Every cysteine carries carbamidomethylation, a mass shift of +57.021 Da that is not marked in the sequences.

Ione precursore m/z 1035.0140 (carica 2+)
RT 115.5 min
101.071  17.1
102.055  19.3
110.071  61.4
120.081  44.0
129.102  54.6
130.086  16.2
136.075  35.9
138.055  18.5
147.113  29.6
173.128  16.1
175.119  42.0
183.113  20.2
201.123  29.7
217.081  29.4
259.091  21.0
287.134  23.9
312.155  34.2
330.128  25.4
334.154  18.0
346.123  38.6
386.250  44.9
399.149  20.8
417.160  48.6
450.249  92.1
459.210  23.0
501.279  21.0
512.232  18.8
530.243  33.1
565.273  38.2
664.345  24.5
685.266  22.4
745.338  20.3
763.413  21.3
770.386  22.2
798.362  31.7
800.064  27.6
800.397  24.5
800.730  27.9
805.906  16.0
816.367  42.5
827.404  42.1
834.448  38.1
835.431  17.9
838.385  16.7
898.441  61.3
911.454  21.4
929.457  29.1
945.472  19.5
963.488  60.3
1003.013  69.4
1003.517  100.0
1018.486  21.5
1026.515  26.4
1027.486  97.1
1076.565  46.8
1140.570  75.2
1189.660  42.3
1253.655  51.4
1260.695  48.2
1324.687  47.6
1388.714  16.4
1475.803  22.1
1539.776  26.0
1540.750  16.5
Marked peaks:
147.113  y1
450.249  y3
565.273  y4
664.345  y5
827.404  y6
898.441  y7
1027.486  y8
1140.570  y9
1253.655  y10
1324.687  y11
1539.776  y13
770.386  y13 2+
805.906  y14 2+
201.123  b2
459.210  b4
530.243  b5
745.338  b7
816.367  b8
929.457  b9
129.102  y1-H2O
130.086  y1-NH3
386.250  y3-CH4SO
501.279  y4-CH4SO
763.413  y6-CH4SO
834.448  y7-CH4SO
963.488  y8-CH4SO
1076.565  y9-CH4SO
1189.660  y10-CH4SO
1260.695  y11-CH4SO
183.113  b2-H2O
312.155  b3-H2O
512.232  b5-H2O
798.362  b8-H2O
911.454  b9-H2O
173.128  a2
1003.013  prec-CH4SO 2+
1026.515  prec-NH3 2+
217.081  int. SE
259.091  int. EE
287.134  int. ASQ
330.128  int. EEA
346.123  int. SEE
417.160  int. SEEA
101.071  imm. Q
102.055  imm. E
136.075  imm. Y
1003.517  prec-CH4SO 2+ isotope
Ranked matches:
1) LSEEASQALIEAYVDM(+15.99)RK, 0.99
Calculated monoisotopic mass: 2068.0147 Da | Precursor error: -0.6 ppm

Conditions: Sample organism: Homo sapiens. The proteins were cleaved with trypsin. Tandem mass spectra were obtained by HCD.